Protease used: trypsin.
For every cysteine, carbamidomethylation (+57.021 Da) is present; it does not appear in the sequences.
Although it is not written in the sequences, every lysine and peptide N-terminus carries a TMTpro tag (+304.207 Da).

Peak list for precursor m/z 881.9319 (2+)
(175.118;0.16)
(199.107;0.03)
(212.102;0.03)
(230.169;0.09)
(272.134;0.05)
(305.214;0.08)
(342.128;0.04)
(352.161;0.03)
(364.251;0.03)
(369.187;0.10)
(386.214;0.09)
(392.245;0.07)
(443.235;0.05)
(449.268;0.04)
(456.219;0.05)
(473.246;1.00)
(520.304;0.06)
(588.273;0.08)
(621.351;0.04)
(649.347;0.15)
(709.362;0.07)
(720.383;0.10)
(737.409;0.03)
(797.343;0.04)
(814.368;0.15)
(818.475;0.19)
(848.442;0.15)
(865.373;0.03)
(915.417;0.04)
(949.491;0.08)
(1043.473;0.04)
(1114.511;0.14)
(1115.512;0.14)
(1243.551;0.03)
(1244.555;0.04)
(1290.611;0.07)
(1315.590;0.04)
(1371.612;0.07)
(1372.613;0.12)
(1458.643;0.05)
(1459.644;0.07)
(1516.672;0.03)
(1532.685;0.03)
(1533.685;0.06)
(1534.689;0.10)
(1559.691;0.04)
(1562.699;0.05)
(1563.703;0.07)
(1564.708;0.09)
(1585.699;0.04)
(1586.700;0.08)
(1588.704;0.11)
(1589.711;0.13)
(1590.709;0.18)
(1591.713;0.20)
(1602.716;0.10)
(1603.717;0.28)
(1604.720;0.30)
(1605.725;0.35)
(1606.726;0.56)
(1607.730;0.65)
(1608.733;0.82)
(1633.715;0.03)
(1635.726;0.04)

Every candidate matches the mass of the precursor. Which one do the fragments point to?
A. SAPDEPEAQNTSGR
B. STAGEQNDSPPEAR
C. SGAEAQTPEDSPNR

C

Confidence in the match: 99%
Peak labels:
175.12 → y1
386.21 → y3
473.25 → y4
588.27 → y5
814.37 → y7
915.42 → y8
1043.47 → y9
1114.51 → y10
1243.55 → y11
1371.61 → y13
392.25 → b1
449.27 → b2
520.30 → b3
649.35 → b4
720.38 → b5
848.44 → b6
949.49 → b7
1290.61 → b10
272.13 → y2-NH3
369.19 → y3-NH3
456.22 → y4-NH3
797.34 → y7-NH3
364.25 → a1
621.35 → a4
342.13 → internal PED
305.21 → cleaved tag
1115.51 → y10 13C
1244.56 → y11 13C
1372.61 → y13 13C